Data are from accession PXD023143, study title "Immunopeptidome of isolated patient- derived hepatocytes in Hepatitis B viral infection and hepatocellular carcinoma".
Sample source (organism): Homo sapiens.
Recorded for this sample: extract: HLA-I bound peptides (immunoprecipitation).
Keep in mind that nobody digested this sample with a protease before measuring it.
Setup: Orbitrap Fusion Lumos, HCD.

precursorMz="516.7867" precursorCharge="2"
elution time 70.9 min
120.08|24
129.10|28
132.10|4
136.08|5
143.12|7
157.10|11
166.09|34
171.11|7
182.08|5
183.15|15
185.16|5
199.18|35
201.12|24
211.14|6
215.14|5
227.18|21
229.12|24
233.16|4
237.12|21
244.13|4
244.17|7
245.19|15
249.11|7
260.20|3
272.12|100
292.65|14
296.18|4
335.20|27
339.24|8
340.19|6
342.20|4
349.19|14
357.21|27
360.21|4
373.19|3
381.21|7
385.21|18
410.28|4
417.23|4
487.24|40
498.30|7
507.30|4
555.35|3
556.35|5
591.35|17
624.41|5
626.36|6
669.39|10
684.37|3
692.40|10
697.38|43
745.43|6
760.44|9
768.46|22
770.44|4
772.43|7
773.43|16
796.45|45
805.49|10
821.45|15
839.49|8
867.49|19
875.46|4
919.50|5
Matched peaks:
- y1, 166.09
- y2, 237.12
- b4, 487.24
- b4²⁺, 244.13
- b5²⁺, 292.65
- b6, 697.38
- b6²⁺, 349.19
- b7, 796.45
- b8, 867.49
- b6-H2O²⁺, 340.19
- a6, 669.39
- a7, 768.46
- a8, 839.49
- immonium F, 120.08
Leading candidate: RMAQPIVAF
ID confidence: very strong, 99%
Theoretical neutral mass: 1031.5586 Da | Precursor error: +0.2 ppm | Protein's organism: Homo sapiens | Measured neutral mass: 1031.559 Da | Residues the ladder does not order: R1-Q4